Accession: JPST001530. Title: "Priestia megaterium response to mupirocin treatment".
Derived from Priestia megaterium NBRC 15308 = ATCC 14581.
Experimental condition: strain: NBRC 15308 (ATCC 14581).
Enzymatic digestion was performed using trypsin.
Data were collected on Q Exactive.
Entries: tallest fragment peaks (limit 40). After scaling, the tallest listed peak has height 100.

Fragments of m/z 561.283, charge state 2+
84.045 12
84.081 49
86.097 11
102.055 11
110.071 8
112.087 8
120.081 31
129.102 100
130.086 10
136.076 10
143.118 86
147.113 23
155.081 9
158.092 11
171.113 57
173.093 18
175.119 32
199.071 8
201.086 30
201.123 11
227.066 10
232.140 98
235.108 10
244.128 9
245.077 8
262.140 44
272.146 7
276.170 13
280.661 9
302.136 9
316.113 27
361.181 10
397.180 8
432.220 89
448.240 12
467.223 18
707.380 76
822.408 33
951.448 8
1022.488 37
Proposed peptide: VAEDFKAEGR
Match confidence: 99%
Chemical formula: C48H76N14O17
Explained intensity: 74%
Backbone bonds with an ion: 9 of 9
Source protein: Glycerol-3-phosphate dehydrogenase (BG04_2825, A0A0B6ASZ3)
Neutral mass: 1120.551 Da
Peak annotations: 175.12 [y1 +R] | 232.14 [y2 +G] | 361.18 [y3 +E] | 432.22 [y4 +A] | 280.66 [y5++ +K] | 707.38 [y6 +F] | 822.41 [y7 +D] | 951.45 [y8 +E] | 1022.49 [y9 +A] | 171.11 [b2 +VA] | 158.09 [y1-NH3] | 272.15 [y5-NH3++] | 467.22 [y8-H2O++] | 143.12 [a2] | 173.09 [int AE-CO] | 201.09 [int AE] | 227.07 [int ED-H2O] | 245.08 [int ED] | 276.17 [int FK] | 316.11 [int AED] | 84.05 [imm. E-H2O] | 84.08 [imm. K-NH3] | 102.06 [imm. E] | 112.09 [imm. R-NH3] | 120.08 [imm. F]